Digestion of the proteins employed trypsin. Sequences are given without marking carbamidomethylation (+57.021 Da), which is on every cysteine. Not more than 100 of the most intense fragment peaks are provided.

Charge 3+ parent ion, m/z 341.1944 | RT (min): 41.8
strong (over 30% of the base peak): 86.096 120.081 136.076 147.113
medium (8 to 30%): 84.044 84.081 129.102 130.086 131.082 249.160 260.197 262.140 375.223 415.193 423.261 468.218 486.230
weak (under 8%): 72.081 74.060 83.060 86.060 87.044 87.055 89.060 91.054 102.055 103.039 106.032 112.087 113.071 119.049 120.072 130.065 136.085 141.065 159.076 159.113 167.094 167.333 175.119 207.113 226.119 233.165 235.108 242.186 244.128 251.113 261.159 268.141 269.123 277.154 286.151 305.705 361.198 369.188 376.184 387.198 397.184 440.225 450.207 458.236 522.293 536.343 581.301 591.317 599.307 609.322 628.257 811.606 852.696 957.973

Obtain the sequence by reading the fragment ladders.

The precursor ion at m/z 341.1944 carries charge 3+, so its neutral mass is 1020.561 Da.

y ions in order from the C-terminus, measured from water plus a proton (19.018):
y1 147.113: +128.095 = K
y2 260.197: +113.084 = L/I
y3 423.261: +163.064 = Y
y4 536.343: +113.082 = L/I
Step from the last y ion to MH+: 485.23 = a stretch of undetermined residues

With a proton (1.007) as the starting point, the b ladder from the N-terminus reads:
b2 286.151: +285.144 = a gap, perhaps E + R, or V + W
b3 415.193: +129.042 = E
b4 486.230: +71.037 = A

Sequence with mass gaps: [gap 285.144]EALYLK. Read L as L or I.

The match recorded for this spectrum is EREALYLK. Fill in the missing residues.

285.144: ER, 285.144 by calculation
Its calculated mass is 1020.560 Da, and the precursor gives 1020.561.

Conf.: confident
Peaks accounted for:
  74.060 y1++
  84.044 immonium E-H2O
  84.081 immonium K-NH3
  86.096 immonium L/I
  102.055 a1
  112.087 immonium R-NH3
  129.102 y1-H2O
  130.086 y1-NH3
  136.076 immonium Y
  147.113 y1
  235.108 b4-NH3++
  242.186 y2-H2O
  249.160 internal LY-CO
  260.197 y2
  268.141 b2-H2O
  269.123 b2-NH3
  277.154 internal LY
  286.151 b2
  387.198 a3
  397.184 b3-H2O
  415.193 b3
  423.261 y3
  458.236 a4
  468.218 b4-H2O
  486.230 b4
  536.343 y4
  581.301 b5-H2O